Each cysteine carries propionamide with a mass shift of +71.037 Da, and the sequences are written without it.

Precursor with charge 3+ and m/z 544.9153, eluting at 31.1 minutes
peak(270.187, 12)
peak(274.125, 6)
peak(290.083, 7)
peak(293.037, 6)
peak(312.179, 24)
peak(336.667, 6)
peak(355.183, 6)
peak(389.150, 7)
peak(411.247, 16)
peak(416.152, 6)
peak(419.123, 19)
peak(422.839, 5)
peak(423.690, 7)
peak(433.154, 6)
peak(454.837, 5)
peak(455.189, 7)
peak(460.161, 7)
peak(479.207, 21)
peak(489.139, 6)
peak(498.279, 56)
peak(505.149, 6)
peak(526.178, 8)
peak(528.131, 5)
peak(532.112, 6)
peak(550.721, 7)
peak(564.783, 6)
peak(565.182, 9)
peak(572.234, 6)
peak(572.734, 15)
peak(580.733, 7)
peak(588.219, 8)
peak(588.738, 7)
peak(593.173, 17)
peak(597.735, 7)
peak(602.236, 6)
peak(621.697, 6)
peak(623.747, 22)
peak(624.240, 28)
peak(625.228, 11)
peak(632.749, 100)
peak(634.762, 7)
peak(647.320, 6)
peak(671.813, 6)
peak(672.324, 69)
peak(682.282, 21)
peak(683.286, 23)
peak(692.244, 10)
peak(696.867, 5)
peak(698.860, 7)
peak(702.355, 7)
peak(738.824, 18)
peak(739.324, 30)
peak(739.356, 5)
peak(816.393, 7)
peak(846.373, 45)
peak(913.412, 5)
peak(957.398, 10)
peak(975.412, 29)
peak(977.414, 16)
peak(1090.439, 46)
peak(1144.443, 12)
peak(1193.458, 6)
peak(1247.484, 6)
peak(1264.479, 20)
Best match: GVLVCDECCSVHR
ID confidence: secure
Alternative assignments: nothing close
PTMs: only the fixed ones; Monoisotopic mass: 1631.7218 Da; Mass error: +1.4 ppm; Share of listed intensity explained: 67%; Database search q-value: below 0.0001; Species: Homo sapiens; Measured neutral mass: 1631.724 Da; Stretches of unproven order: G1-V2, H12-R13
Peak assignments: 274.125 internal-VC, 290.083 internal-CD, 312.179 y2, 336.667 y5^2, 389.150 internal-VCD, 411.247 y3, 419.123 internal-CDE, 423.690 y6^2, 455.189 y10^3, 479.207 y7-18^2, 498.279 y4, 593.173 internal-CDEC, 623.747 y9-18^2, 624.240 y9-17^2, 632.749 y9^2, 672.324 y5, 682.282 y10^2, 738.824 y11^2, 739.324 y11^2 iso1, 846.373 y6, 957.398 y7-18, 975.412 y7, 1090.439 y8, 1264.479 y9

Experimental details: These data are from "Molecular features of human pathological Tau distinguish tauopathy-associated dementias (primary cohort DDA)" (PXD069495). The sample under study is from Homo sapiens. Protein cleavage by trypsin. Spectra from timsTOF Pro.